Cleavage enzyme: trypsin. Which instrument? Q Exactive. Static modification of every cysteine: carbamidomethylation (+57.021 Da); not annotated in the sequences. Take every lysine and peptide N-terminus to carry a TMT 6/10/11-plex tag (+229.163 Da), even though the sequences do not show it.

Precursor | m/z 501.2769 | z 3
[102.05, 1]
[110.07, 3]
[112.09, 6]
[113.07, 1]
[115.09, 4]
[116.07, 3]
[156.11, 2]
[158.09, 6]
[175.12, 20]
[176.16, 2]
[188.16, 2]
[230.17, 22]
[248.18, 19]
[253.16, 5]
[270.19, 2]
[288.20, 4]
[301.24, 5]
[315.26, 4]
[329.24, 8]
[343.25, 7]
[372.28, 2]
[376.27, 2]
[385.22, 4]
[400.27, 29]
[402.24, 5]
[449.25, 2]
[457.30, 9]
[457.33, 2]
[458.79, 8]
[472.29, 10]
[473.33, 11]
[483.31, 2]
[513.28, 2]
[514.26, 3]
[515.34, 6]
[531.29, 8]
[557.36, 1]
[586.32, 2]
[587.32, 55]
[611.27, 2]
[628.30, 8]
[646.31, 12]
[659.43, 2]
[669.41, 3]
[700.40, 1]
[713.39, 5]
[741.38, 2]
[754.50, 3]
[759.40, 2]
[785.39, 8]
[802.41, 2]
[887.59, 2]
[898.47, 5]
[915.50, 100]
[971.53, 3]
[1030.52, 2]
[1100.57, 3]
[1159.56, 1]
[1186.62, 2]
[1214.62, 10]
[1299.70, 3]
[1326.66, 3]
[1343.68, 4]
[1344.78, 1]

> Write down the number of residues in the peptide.
Peptide length = 10 residues.

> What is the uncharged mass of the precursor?
Evaluating 3 × (m/z − 1.00728) gives 1500.809 Da.

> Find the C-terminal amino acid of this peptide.
R, arginine.

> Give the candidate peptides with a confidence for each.
#1 LEDLRDENIR - 99%

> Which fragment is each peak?
m/z 102.05: immonium E
m/z 112.09: immonium R-NH3
m/z 158.09: y_1-NH3
m/z 175.12: y_1
m/z 230.17: intact tag
m/z 270.19: y_2-H2O
m/z 288.20: y_2
m/z 315.26: a_1
m/z 343.25: b_1
m/z 385.22: y_3-NH3
m/z 402.24: y_3
m/z 449.25: y_7-H2O^2+
m/z 472.29: b_2
m/z 513.28: y_4-H2O
m/z 514.26: y_4-NH3
m/z 531.29: y_4
m/z 587.32: b_3
m/z 628.30: y_5-H2O
m/z 646.31: y_5
m/z 700.40: b_4
m/z 785.39: y_6-NH3
m/z 802.41: y_6
m/z 898.47: y_7-NH3
m/z 915.50: y_7
m/z 971.53: b_6
m/z 1030.52: y_8
m/z 1100.57: b_7
m/z 1159.56: y_9
m/z 1186.62: a_8
m/z 1214.62: b_8

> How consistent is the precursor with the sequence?
Against the calculated m/z of 501.2772, the error is -0.7 ppm.

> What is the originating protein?
Uncharacterized protein (NEMVEDRAFT_v1g114412, A7SDL3), residues 27 to 36.